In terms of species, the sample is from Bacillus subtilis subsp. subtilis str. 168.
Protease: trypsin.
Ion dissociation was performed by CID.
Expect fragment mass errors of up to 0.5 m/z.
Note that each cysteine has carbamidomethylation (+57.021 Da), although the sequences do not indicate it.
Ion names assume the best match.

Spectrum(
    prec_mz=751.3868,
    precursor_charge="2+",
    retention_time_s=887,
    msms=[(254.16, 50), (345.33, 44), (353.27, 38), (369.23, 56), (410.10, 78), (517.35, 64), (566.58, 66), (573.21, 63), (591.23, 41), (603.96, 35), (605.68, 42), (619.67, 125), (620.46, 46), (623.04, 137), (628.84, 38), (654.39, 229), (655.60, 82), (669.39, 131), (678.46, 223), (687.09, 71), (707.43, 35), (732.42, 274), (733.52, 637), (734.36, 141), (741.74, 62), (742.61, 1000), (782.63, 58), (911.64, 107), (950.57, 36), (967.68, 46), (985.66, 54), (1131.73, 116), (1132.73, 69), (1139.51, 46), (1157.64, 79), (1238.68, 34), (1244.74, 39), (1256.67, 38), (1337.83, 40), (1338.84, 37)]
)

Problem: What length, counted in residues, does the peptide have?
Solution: It has 13 residues.

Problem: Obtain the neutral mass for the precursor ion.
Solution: 1500.759 Da, the result of (m/z minus 1.00728) times 2.

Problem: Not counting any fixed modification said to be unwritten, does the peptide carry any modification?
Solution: None.

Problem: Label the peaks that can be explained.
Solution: 345.33 y3 +VVK, 517.35 y5 +GD, 654.39 y6 +H, 782.63 y7 +K, 911.64 y8 +E, 1131.73 y10 +GY, 566.58 y10²⁺, 1244.74 y11 +L, 623.04 y11²⁺, 687.09 y12²⁺ +Q, 985.66 b8, 1157.64 b10 +GD, 1256.67 b11 +V, 353.27 b3-H2O, 967.68 b8-H2O, 1139.51 b10-H2O, 1238.68 b11-H2O, 1337.83 b12-H2O, 742.61 precursor-H2O²⁺, 1132.73 y10 13C

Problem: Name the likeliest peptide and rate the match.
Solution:
#1 EQLGYEKHGDVVK	99%

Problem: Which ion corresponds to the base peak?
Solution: m/z 742.61 is identified as precursor-H2O²⁺, representing the whole peptide after loss of water.

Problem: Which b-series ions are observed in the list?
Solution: b8, b10 and b11.